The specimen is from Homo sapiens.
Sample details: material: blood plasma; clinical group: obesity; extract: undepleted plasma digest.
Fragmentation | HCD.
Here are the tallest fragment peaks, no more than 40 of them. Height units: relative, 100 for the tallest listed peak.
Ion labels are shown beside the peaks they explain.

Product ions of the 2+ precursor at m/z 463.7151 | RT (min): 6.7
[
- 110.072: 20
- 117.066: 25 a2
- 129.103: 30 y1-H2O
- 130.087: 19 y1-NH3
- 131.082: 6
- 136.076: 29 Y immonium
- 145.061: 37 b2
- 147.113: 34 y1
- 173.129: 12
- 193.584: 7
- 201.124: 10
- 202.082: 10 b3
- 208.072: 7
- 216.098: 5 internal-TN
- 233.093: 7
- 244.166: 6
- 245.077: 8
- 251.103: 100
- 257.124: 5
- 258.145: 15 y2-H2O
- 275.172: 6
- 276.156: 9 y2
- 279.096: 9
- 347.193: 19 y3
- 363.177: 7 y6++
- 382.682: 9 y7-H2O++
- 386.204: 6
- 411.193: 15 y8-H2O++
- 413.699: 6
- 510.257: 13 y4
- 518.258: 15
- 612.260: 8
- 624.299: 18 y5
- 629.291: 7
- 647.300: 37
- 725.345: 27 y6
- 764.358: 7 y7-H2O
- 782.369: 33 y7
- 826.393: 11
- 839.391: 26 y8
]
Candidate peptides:
* SGGTNYAQ[+0.9840]K	confident, 99%
Modifications: deamidation on Q8; Chemical formula: C38H59N11O16; Theoretical neutral mass: 925.4141 Da; Precursor error: +1.6 ppm; Cleavages seen: 8 of 8; Protein's organism: Homo sapiens; Neutral mass: 925.416 Da